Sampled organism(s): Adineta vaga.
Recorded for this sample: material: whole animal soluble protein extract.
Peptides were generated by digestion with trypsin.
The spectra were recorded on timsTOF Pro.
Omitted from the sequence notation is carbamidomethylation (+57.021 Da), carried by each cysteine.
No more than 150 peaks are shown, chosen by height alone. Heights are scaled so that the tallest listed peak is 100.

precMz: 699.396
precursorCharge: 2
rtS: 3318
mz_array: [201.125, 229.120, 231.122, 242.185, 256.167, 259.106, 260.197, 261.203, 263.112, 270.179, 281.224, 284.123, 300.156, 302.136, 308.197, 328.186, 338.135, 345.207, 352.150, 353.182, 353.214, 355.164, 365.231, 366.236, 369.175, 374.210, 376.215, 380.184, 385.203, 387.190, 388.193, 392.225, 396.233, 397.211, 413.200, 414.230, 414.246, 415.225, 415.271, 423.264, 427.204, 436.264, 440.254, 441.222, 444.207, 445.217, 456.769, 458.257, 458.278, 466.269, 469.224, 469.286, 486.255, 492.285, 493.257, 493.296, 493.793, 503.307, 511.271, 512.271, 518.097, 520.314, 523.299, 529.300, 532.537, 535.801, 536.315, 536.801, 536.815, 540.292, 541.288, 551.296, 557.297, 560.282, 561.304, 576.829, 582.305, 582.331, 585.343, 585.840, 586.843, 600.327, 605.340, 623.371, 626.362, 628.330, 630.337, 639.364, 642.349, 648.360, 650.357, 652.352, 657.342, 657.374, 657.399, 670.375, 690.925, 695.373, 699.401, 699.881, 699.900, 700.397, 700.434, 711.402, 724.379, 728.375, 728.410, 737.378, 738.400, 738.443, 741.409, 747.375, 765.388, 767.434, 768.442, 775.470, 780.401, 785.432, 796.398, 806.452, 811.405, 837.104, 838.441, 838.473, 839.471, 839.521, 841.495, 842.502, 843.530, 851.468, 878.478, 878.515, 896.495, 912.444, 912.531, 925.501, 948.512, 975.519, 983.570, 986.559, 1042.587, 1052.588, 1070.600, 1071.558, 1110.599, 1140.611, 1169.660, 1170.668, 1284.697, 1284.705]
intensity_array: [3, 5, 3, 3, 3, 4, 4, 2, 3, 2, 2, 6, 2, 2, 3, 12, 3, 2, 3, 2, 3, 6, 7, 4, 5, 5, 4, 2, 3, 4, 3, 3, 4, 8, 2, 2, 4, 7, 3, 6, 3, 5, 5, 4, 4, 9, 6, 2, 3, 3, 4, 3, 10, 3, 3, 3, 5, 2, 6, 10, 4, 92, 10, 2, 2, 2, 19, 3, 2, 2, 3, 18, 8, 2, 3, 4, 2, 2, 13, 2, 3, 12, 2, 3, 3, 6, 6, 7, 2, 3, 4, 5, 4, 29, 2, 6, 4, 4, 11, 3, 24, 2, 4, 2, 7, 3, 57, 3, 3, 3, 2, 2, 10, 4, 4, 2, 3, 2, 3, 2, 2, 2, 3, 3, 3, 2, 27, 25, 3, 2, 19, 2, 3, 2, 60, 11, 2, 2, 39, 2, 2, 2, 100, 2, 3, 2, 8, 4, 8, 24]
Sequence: IDVSAALAHPYLK [very strong, 99%]
Mods: none; Formula: C65H104N16O18; Calculated mass: 1396.7715 Da; Intensity explained: 56%; Cleavages seen: 11 of 12; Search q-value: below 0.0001
Fragment ions: [(260.20, "y2"), (423.26, "y3"), (520.31, "y4"), (657.37, "y5"), (728.41, "y6"), (841.50, "y7"), (912.53, "y8"), (456.77, "y8(2+)"), (983.57, "y9"), (492.29, "y9(2+)"), (1070.60, "y10"), (535.80, "y10(2+)"), (1169.66, "y11"), (585.34, "y11(2+)"), (1284.70, "y12"), (229.12, "b2"), (328.19, "b3"), (415.23, "b4"), (486.26, "b5"), (557.30, "b6"), (670.38, "b7"), (741.41, "b8"), (878.48, "b9"), (975.52, "b10"), (242.19, "y2-H2O"), (1052.59, "y10-H2O"), (576.83, "y11-NH3(2+)"), (397.21, "b4-H2O"), (201.13, "a2"), (529.30, "a6"), (256.17, "int(AAL)"), (284.12, "int(DVS-H2O)"), (302.14, "int(DVS)"), (374.21, "int(PYL)"), (469.22, "int(AHPY)"), (511.27, "int(HPYL)"), (585.84, "y11(2+) 13C"), (842.50, "y7 13C"), (1170.67, "y11 13C")]